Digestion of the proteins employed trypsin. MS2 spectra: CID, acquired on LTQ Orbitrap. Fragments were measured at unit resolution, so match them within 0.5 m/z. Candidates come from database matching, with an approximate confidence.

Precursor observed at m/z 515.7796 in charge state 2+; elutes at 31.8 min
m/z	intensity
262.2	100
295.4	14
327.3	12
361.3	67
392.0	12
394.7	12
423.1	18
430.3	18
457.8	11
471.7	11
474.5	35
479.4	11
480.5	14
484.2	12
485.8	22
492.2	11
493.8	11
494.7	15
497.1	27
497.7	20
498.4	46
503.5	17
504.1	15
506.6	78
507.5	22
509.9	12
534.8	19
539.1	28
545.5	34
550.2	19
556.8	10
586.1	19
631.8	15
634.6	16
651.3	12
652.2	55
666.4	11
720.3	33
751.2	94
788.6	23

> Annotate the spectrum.
262.2: y2
361.3: y3
474.5: y4
545.5: y5
788.6: y7
506.6: prec-H2O++

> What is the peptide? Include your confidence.
ELNEALVSR
Est. probability: 99%

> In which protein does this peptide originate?
MoxR family ATPase (CPZ25_010620, A0A4P9C8E0), residues 185 to 193.